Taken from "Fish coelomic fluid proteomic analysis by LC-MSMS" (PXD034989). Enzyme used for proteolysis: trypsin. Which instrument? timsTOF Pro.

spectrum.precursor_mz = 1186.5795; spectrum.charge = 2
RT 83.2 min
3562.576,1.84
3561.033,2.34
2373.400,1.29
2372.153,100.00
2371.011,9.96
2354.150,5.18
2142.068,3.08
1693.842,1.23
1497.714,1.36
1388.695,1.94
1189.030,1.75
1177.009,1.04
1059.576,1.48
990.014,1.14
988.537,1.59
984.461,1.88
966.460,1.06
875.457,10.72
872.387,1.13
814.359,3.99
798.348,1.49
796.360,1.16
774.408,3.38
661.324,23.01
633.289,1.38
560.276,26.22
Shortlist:
* TEYLGSYGLDVDAITLTPGSSGR, probability 90%
Modifications: none
Monoisotopic mass: 2371.1543 Da
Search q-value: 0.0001
Matched peaks: [(560.276, "y6"), (661.324, "y7"), (774.408, "y8"), (875.457, "y9"), (988.537, "y10"), (1059.576, "y11"), (1388.695, "y14"), (2142.068, "y21"), (814.359, "b7"), (984.461, "b9"), (1497.714, "b14"), (633.289, "b6-H2O"), (966.460, "b9-H2O"), (2372.153, "parent")]